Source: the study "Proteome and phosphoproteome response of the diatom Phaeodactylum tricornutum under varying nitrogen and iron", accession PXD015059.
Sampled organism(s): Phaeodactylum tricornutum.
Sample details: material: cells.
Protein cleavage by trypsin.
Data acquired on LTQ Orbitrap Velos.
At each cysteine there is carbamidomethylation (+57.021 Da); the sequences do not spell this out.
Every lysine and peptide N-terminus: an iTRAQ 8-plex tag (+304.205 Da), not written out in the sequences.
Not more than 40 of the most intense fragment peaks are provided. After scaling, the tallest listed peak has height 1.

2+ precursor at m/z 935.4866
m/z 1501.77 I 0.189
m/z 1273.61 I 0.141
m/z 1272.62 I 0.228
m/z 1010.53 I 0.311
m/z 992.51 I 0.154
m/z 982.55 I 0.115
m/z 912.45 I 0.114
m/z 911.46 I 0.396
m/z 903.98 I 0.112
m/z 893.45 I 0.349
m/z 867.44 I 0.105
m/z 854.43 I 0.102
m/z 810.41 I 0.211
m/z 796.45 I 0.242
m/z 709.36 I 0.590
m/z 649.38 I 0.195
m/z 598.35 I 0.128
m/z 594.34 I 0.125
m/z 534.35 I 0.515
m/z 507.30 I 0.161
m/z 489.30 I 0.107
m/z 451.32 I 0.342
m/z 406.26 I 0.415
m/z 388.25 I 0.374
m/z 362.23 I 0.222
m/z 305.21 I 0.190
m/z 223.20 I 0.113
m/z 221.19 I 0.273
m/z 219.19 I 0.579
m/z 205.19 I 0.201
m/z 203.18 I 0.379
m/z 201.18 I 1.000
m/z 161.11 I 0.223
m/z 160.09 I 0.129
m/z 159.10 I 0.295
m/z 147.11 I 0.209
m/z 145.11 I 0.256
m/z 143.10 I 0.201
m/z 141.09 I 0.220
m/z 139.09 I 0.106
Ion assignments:
709.36 → b4
534.35 → y2-CH4SO
406.26 → b1
911.46 → b6
893.45 → b6-H2O
451.32 → y1
1010.53 → b7
796.45 → y4-CH4SO
1272.62 → b9
810.41 → b5
649.38 → y3-CH4SO
305.21 → cleaved tag
507.30 → b2
992.51 → b7-H2O
598.35 → y2
594.34 → b3
489.30 → b2-H2O
Candidate peptides:
1. TTSDTTVFDM[+15.9949]K (firm)
Chemical formula: C66[13C]14H132N18[15N]2O28S; Calculated mass: 1868.9651 Da; Precursor error: -3.5 ppm; Backbone bonds with an ion: 9 of 10; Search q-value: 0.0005; Precursor neutral mass: 1868.959 Da